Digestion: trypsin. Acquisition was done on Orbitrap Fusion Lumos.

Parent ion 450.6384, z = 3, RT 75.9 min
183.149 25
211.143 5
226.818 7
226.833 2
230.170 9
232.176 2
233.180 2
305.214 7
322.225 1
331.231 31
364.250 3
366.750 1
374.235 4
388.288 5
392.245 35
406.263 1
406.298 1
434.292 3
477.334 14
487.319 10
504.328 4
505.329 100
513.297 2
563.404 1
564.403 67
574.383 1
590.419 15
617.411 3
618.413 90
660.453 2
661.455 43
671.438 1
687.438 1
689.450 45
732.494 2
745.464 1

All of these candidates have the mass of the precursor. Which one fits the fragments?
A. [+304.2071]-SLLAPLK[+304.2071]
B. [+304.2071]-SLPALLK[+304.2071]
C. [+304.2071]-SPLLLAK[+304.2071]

A

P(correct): 0.95
Fragment matches:
564.403: y2
661.455: y3
331.231: y3++
732.494: y4
366.750: y4++
392.245: b1
505.329: b2
618.413: b3
689.450: b4
434.292: y1-NH3
487.319: b2-H2O
671.438: b4-H2O
364.250: a1
477.334: a2
590.419: a3
183.149: int(PL-CO)
211.143: int(PL)
305.214: tag ion